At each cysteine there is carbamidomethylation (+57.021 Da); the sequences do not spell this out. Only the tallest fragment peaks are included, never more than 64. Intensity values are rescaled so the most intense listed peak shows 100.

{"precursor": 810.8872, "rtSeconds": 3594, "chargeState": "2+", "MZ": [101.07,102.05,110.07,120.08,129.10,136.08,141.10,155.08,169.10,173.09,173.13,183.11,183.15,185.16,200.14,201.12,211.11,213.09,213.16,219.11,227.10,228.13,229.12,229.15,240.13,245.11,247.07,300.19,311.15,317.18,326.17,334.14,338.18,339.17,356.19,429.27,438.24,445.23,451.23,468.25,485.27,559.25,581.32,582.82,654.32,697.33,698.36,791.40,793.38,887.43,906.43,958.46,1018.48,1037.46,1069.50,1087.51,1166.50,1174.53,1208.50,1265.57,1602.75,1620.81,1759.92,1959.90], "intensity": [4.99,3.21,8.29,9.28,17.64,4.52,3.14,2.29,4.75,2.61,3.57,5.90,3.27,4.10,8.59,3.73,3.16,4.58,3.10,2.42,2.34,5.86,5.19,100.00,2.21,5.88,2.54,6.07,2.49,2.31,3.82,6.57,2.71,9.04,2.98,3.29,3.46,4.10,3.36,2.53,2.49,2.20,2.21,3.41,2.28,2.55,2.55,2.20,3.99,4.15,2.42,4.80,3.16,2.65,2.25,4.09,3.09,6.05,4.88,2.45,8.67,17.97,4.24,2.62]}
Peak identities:
445.23 → y4
791.40 → y7
906.43 → y8
1037.46 → y9
1166.50 → y10
1265.57 → y11
228.13 → b2
356.19 → b3
102.05 → y1-H2O
211.11 → b2-NH3
338.18 → b3-H2O
339.17 → b3-NH3
438.24 → b4-NH3
101.07 → a1
200.14 → a2
Ranked matches:
1. QVQVEMDMSKPDLT (prob. 99%)
Mods: none
Mass error: +3.9 ppm
Share of listed intensity explained: 16%
Backbone bonds with an ion: 7 of 13
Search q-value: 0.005
Protein: Desmin (Des, P31001)
Location: 257-270
Organism: Mus musculus

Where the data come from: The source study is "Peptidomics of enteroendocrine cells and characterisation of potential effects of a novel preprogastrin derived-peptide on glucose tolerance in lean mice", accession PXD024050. The sample under study is from Mus musculus. Prep note: protease digestion skipped. Measured on Q Exactive.